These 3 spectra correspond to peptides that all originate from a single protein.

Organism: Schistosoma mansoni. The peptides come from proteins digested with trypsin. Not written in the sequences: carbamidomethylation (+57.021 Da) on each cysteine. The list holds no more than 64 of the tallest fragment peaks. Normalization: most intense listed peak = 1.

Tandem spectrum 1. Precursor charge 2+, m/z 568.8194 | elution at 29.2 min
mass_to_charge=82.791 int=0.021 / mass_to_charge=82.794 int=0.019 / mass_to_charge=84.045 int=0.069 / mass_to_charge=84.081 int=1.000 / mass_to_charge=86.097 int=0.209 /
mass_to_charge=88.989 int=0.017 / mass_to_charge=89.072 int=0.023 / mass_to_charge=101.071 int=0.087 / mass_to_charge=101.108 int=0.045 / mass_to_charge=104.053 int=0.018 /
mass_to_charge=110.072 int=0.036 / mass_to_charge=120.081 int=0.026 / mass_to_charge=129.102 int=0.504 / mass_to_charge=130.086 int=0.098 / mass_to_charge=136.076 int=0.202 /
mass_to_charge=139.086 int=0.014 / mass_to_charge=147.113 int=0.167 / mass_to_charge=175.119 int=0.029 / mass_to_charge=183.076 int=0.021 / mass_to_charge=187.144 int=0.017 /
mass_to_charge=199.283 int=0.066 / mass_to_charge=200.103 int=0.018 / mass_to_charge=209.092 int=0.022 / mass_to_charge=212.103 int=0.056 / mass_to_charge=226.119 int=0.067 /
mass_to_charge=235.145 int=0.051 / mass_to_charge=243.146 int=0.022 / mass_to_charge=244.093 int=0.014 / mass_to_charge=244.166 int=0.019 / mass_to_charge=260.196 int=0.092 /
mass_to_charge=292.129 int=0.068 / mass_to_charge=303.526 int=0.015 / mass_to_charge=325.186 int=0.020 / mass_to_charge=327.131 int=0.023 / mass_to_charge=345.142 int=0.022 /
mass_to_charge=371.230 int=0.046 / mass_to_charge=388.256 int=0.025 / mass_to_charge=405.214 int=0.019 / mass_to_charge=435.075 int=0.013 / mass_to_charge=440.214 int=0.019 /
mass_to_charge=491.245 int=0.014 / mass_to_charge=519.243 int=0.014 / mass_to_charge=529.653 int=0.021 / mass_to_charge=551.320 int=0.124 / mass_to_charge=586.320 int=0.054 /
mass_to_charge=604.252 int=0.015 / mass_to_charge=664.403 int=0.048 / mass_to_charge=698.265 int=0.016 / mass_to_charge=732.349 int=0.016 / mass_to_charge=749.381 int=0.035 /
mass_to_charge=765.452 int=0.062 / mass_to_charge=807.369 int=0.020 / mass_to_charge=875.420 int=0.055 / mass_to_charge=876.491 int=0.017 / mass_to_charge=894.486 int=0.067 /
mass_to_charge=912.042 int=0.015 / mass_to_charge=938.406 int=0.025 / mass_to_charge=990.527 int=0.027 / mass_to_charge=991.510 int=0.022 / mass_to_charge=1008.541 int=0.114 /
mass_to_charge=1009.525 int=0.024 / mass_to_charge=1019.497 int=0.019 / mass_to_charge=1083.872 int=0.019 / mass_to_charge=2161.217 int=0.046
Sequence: KNETLYQLK
Estimated confidence: very high
Assigned peaks: 84.081 K-NH3 immonium; 129.102 y1-H2O; 86.097 L/I immonium; 136.076 Y immonium; 147.113 y1; 551.320 y4; 1008.541 y8; 130.086 y1-NH3; 260.196 y2; 101.071 Q immonium; 84.045 E-H2O immonium; 894.486 y7; 226.119 b2-NH3; 765.452 y6; 586.320 b5; 664.403 y5; 371.230 y3-NH3; 101.108 a1; 749.381 b6; 990.527 b8; 388.256 y3; 327.131 internal-NET-H2O; 243.146 b2; 345.142 internal-NET; 991.510 y8-NH3; 405.214 internal-LYQ; 876.491 y7-H2O

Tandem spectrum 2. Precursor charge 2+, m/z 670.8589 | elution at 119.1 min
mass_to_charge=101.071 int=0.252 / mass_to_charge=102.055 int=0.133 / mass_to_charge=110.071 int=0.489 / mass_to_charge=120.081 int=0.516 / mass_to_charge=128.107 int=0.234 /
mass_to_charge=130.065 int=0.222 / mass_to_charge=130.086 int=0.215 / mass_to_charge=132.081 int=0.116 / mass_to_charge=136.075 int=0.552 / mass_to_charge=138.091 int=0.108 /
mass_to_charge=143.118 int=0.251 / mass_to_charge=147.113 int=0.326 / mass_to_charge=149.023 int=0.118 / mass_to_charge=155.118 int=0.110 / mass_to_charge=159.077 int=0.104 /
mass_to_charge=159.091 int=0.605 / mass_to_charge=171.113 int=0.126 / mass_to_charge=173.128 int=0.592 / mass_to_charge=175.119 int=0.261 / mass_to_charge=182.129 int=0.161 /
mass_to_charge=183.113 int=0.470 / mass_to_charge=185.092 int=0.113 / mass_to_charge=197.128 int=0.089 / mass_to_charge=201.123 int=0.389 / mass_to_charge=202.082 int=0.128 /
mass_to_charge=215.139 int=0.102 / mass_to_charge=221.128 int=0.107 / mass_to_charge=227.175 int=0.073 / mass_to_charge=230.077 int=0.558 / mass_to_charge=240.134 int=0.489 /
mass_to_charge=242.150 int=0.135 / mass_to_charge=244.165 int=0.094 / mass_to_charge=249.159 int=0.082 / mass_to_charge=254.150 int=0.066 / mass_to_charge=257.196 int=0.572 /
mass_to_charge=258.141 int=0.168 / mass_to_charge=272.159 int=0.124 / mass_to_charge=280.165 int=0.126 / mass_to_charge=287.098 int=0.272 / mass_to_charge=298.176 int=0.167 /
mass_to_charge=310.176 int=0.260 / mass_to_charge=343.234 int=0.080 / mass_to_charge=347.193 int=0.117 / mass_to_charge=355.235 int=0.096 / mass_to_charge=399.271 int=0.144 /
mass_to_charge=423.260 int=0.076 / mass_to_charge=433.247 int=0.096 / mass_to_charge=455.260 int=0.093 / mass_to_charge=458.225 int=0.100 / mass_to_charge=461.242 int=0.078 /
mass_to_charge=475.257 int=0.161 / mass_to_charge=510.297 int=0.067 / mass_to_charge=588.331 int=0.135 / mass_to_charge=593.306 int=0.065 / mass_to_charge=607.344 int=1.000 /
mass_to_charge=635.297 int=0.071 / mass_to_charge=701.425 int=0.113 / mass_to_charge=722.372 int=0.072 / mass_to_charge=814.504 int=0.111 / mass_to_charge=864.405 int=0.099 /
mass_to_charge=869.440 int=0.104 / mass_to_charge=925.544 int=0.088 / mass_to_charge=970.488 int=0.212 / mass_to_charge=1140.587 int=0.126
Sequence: VTGLTFDPSLYK
Estimated confidence: very high
Assigned peaks: 607.344 y5; 173.128 a2; 136.075 Y immonium; 120.081 F immonium; 240.134 b3-H2O; 183.113 b2-H2O; 201.123 b2; 147.113 y1; 310.176 y2; 143.118 internal-GL-CO; 130.086 y1-NH3; 970.488 y8; 298.176 internal-PSL; 171.113 internal-GL; 1140.587 y10; 280.165 internal-PSL-H2O; 272.159 internal-TGL; 185.092 internal-PS; 869.440 y7; 159.077 internal-TG; 215.139 internal-LT; 197.128 internal-LT-H2O; 461.242 internal-PSLY; 423.260 y3; 722.372 y6; 510.297 y4; 254.150 internal-TGL-H2O

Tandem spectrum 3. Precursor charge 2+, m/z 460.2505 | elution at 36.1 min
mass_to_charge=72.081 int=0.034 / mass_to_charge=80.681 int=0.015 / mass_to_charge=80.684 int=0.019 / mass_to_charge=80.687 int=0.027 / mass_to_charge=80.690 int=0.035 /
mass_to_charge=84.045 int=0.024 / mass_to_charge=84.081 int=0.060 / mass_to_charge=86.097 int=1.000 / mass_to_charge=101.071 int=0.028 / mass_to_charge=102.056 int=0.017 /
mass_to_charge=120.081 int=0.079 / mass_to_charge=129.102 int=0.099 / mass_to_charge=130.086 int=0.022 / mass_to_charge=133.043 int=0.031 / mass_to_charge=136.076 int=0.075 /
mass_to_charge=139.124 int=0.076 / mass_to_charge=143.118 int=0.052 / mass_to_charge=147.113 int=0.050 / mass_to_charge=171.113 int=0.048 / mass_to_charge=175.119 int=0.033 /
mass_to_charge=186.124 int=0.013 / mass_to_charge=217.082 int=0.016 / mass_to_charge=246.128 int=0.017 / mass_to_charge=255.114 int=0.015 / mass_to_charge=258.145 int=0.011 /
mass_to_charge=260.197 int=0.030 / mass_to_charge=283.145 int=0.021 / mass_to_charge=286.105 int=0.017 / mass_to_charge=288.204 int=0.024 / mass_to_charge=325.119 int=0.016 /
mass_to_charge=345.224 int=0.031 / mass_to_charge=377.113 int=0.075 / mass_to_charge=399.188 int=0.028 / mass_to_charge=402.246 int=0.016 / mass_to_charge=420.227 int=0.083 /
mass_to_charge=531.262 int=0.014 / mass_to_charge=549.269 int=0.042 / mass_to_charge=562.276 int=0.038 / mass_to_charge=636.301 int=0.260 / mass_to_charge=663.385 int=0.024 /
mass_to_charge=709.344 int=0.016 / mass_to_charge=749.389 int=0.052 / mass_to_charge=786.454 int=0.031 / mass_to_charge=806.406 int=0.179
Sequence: LGISECIK
Estimated confidence: very high
Assigned peaks: 86.097 L/I immonium; 636.301 y5; 806.406 y7; 129.102 y1-H2O; 420.227 y3; 377.113 internal-SEC; 84.081 K-NH3 immonium; 143.118 a2; 749.389 y6; 147.113 y1; 171.113 b2; 549.269 y4; 133.043 C(cam) immonium; 260.197 y2; 84.045 E-H2O immonium; 130.086 y1-NH3; 102.056 E immonium; 217.082 internal-SE; 531.262 y4-H2O; 258.145 internal-GIS

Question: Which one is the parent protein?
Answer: Proliferation-associated protein 2G4, 38kDa (M24 family) (A0A3Q0KPU0).

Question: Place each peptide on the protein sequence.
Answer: KNETLYQLK (251-259), LGISECIK (292-299), VTGLTFDPSLYK (334-345).

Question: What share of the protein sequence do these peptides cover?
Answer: The coverage comes to 29 of 383 residues, or 8%.